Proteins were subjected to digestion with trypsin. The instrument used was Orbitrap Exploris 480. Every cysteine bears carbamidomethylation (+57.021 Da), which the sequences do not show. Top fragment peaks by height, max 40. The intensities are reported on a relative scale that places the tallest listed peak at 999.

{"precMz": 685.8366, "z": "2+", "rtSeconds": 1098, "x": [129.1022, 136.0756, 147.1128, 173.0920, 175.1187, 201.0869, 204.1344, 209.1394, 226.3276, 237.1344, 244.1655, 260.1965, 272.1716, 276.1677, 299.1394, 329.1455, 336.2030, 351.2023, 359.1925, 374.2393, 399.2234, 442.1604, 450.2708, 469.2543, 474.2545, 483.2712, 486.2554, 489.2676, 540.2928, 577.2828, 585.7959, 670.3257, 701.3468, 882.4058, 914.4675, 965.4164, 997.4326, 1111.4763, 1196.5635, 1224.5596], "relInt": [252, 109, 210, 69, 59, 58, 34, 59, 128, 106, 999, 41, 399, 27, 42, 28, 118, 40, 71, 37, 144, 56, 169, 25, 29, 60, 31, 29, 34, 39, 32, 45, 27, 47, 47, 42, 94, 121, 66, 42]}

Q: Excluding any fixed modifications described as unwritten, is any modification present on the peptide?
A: No.

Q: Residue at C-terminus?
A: The residue is lysine (K).

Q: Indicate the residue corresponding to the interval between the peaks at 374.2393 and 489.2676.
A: A residue mass of 115.0269, that of aspartate (D), matches the observed gap of 115.0283.

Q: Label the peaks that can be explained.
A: y1-H2O 129.1022 | y1 147.1128 | b10 1111.4763 | b9 997.4326 | a2 173.0920 | a11 1196.5635 | b2 201.0869 | b8 882.4058 | y8 914.4675 | b6 670.3257 | b11 1224.5596 | y2 260.1965 | y10-NH3++ 577.2828 | y3 374.2393 | y10++ 585.7959 | y4 489.2676 | b3 329.1455 | y6 701.3468

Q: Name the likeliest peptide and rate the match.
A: AEQQGRPDDNLK
Assignment confidence: high, 99%

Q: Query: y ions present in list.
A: y1, y2, y3, y4, y6, y8 and y10.

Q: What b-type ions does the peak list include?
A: b2, b3, b6, b8, b9, b10 and b11.

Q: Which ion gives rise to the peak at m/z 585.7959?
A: m/z 585.7959 corresponds to y10++, i.e. the last 10 residues (QQGRPDDNLK), charge 2+.

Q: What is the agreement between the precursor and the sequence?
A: The m/z should be 685.8366 in theory, so the error is 0.0 ppm.